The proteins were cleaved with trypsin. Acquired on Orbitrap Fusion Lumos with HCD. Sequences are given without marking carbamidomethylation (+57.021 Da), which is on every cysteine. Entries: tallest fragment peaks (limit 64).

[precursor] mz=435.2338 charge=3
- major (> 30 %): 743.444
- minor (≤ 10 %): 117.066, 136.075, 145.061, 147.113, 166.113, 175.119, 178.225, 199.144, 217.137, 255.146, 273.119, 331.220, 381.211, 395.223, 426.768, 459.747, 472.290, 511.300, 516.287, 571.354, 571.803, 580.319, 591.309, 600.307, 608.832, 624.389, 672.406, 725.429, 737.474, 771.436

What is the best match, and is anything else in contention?
SGQIEVIMDRR
P(correct): 99%

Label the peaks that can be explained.
* 175.119 = y(1)
* 331.220 = y(2)
* 166.113 = y(2)^2+
* 395.223 = y(6)^2+
* 459.747 = y(7)^2+
* 516.287 = y(8)^2+
* 580.319 = y(9)^2+
* 608.832 = y(10)^2+
* 145.061 = b(2)
* 273.119 = b(3)
* 771.436 = y(6)-18
* 571.803 = y(9)-17^2+
* 600.307 = y(10)-17^2+
* 117.066 = a(2)

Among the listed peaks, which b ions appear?
b2 and b3.